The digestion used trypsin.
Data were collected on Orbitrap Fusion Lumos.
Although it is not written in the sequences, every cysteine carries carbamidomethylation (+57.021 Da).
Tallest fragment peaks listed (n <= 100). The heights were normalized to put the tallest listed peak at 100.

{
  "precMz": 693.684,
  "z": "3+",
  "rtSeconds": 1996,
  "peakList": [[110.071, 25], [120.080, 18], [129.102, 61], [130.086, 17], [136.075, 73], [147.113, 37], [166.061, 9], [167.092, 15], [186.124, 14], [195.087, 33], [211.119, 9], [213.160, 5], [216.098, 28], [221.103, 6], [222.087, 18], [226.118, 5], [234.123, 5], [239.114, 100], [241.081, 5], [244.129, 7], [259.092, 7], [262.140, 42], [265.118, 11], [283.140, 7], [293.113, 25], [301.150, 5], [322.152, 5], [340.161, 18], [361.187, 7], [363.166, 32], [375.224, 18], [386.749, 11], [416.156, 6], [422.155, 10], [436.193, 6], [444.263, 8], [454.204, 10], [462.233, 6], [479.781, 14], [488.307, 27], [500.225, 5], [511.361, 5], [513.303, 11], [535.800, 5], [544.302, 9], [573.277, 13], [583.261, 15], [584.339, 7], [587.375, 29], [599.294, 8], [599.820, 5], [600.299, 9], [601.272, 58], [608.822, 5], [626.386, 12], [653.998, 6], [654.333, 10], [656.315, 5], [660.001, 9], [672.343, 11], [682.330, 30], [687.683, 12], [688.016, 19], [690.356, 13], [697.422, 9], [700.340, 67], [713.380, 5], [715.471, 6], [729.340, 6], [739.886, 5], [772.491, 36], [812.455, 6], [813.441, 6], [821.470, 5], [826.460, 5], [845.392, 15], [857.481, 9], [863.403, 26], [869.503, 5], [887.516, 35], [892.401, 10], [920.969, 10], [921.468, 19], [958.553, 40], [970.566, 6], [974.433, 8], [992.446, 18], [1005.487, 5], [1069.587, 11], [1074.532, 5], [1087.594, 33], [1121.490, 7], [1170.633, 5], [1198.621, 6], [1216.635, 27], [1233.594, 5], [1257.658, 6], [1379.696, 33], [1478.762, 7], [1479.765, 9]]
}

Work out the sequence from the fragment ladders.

From precursor m/z 693.684 and charge 3+, the neutral mass comes to 2078.030 Da.

Take water plus a proton (19.018) as the start and read the y series from the C-terminus:
y1 147.113: +128.095 = K
y2 262.140: +115.027 = D
y3 375.224: +113.084 = L/I
y4 488.307: +113.083 = L/I
y5 587.375: +99.068 = V
y6 715.471: +128.096 = K
y7 772.491: +57.020 = G
y8 887.516: +115.025 = D
y9 958.553: +71.037 = A
y10 1087.594: +129.041 = E
y11 1216.635: +129.041 = E
y12 1379.696: +163.061 = Y
y13 1478.762: +99.066 = V
Last y ion to MH+: 600.28 = a gap of unknown composition

b fragments, read from the N-terminus, starting with one proton (1.007):
b2 239.114: +238.107 = tentatively H + T, order unknown
b3 340.161: +101.047 = T
b4 454.204: +114.043 = N
b5 601.272: +147.068 = F
b6 700.340: +99.068 = V
b7 863.403: +163.063 = Y
b8 992.446: +129.043 = E
b9 1121.490: +129.044 = E

The steps fix <gap 238.107>TNFVYEEADGKVLLDK, where a mass stands for residues that they leave open. Each L may be isoleucine.

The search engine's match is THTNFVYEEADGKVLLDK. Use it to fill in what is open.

238.107 = TH (calculated 238.107)
Its calculated mass is 2078.032 Da, and the precursor gives 2078.030.

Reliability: very strong, 99%
Peaks accounted for: 110.071: immonium H | 120.080: immonium F | 129.102: y1-H2O | 130.086: y1-NH3 | 136.075: immonium Y | 147.113: y1 | 186.124: internal-GK | 211.119: a2 | 213.160: internal-VL | 216.098: internal-TN | 221.103: b2-H2O | 239.114: b2 | 241.081: internal-EE-H2O | 244.129: y2-H2O | 259.092: internal-EE | 262.140: y2 | 265.118: internal-YE-CO | 293.113: internal-YE | 301.150: internal-DGK | 322.152: b3-H2O | 340.161: b3 | 361.187: internal-NFV | 363.166: internal-TNF | 375.224: y3 | 386.749: y7 2+ | 422.155: internal-YEE | 436.193: b4-H2O | 444.263: y8 2+ | 454.204: b4 | 462.233: internal-TNFV | 479.781: y9 2+ | 488.307: y4 | 500.225: internal-HTNF | 544.302: y10 2+ | 573.277: a5 | 583.261: b5-H2O | 587.375: y5 | 599.820: y11-H2O 2+ | 601.272: b5 | 608.822: y11 2+ | 660.001: y17 3+ | 672.343: a6 | 682.330: b6-H2O | 687.683: prec-H2O 3+ | 688.016: prec-H2O 3+ isotope | 690.356: y12 2+ | 700.340: b6 | 715.471: y6 | 739.886: y13 2+ | 772.491: y7 | 845.392: b7-H2O | 863.403: b7 | 869.503: y8-H2O | 887.516: y8 | 920.969: y16 2+ | 921.468: y16 2+ isotope | 958.553: y9 | 974.433: b8-H2O | 992.446: b8 | 1069.587: y10-H2O | 1087.594: y10 | 1121.490: b9 | 1198.621: y11-H2O | 1216.635: y11 | 1379.696: y12 | 1478.762: y13 | 1479.765: y13 isotope